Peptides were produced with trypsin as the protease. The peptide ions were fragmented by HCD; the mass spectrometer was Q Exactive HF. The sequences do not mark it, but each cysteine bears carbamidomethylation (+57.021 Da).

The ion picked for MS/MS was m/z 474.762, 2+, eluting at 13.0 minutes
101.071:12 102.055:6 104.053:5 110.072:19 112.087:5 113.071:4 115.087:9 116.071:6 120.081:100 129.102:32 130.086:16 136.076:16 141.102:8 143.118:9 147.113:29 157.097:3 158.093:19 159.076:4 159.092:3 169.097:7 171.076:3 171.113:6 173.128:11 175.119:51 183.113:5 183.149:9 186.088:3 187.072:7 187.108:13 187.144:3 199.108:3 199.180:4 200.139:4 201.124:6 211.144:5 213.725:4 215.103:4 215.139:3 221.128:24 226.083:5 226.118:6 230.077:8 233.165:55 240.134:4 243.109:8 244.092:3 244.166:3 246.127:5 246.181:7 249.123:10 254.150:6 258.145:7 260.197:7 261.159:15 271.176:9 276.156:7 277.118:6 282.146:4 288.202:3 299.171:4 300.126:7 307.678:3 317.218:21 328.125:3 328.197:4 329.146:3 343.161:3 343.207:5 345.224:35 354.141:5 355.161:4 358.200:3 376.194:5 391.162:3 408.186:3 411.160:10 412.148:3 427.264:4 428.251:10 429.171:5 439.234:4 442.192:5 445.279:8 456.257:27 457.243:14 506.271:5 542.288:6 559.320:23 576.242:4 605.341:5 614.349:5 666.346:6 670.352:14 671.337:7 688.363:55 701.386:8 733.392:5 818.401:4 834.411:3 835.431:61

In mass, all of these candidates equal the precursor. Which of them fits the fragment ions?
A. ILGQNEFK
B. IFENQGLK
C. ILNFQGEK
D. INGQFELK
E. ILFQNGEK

The answer is B.

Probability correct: 99%
Annotated peaks: y1 (147.11), y2 (260.20), y3 (317.22), y4 (445.28), y5 (559.32), y6 (688.36), y7 (835.43), b2 (261.16), y1-H2O (129.10), y1-NH3 (130.09), y4-H2O (427.26), y4-NH3 (428.25), y5-NH3 (542.29), y6-H2O (670.35), y6-NH3 (671.34), y7-NH3 (818.40), a2 (233.17), GL-CO internal (143.12), QG-CO internal (158.09), GL internal (171.11), QG internal (186.09), EN-H2O internal (226.08), NQ internal (243.11), EN internal (244.09), FE-CO internal (249.12), FE internal (277.12), QGL internal (299.17), FEN internal (391.16), ENQG internal (429.17), immonium Q (101.07), immonium E (102.06), immonium F (120.08)